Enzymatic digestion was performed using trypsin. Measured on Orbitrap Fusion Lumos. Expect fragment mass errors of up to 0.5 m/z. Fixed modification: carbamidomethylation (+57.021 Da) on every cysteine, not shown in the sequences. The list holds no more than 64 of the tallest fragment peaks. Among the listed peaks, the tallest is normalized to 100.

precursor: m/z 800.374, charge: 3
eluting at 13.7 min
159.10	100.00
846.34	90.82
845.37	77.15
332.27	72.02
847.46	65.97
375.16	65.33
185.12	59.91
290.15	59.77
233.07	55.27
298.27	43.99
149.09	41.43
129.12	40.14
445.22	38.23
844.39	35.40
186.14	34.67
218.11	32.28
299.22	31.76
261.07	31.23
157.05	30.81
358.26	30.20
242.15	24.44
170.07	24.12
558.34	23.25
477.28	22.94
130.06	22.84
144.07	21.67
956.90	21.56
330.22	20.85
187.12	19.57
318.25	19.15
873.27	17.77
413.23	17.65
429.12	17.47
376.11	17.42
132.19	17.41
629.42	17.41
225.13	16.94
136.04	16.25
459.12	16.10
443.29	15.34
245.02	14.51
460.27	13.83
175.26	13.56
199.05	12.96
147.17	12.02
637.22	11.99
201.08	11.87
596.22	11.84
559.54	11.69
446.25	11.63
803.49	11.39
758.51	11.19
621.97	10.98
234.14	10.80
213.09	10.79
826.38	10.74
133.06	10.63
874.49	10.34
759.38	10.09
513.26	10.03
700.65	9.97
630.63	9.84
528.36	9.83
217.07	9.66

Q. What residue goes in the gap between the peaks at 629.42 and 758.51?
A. The separation is 129.09, consistent with glutamate (E) at residue mass 129.04.

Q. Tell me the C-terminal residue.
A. Lysine, written K.

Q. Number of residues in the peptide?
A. A total of 20 residues.

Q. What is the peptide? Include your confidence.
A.
* WMGLPYSECSWEDEALIGKK	confident, 99%

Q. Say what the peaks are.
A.
- y1, 147.17
- y3, 332.27
- y4, 445.22
- y5, 558.34
- y6, 629.42
- y7, 758.51
- y14 2+, 826.38
- y16 2+, 956.90
- b2, 318.25
- b3, 375.16
- y1-H2O, 129.12
- a2, 290.15
- Imm-Y, 136.04
- Imm-W, 159.10
- b3 isotope, 376.11
- y4 isotope, 446.25

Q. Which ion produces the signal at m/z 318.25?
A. mz=318.25; ion=b2; description=the first 2 residues (WM), charge 1+

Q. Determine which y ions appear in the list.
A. y1, y3, y4, y5, y6, y7, y14 and y16.

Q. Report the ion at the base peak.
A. The peak at m/z 159.10 is Imm-W: the immonium ion of tryptophan.